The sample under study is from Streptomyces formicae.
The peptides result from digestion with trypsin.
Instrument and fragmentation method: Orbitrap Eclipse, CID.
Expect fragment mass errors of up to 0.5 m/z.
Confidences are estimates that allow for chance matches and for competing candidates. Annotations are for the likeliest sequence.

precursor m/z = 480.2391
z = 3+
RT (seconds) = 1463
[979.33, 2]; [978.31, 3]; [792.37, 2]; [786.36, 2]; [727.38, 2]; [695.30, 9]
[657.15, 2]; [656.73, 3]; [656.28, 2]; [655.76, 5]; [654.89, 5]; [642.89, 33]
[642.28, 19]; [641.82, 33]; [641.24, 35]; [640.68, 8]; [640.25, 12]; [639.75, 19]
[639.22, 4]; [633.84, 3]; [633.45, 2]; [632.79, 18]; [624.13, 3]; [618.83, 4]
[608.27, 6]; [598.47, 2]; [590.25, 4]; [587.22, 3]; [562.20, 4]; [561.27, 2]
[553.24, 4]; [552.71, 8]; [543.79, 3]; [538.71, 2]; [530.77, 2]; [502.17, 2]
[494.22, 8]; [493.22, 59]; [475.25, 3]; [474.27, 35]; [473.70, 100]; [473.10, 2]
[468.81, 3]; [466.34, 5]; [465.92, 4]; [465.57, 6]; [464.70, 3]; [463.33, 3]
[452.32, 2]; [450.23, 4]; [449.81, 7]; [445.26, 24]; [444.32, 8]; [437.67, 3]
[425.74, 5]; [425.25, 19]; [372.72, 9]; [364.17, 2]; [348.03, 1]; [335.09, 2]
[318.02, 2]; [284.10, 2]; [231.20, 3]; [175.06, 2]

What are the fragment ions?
{"y1+ +R": 175.06, "y4+ +GTC[+57.0215]": 493.22, "y5+ +D": 608.27, "y6+ +S": 695.30, "y9+ +PGE": 978.31, "b4++": 372.72, "b6++ +SD": 473.70, "b8++ +GT": 552.71, "b9++ +C[+57.0215]": 632.79, "b3-NH3+": 598.47, "y4+ isotope": 494.22, "y9+ isotope": 979.33}

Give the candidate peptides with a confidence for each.
[+304.2071]-RPGESDGTC[+57.0215]R (prob. 0.99)

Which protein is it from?
Glucanase (KY5_2990c, A0A291Q8X3), residues 313 to 322 (shared; other genes: 1).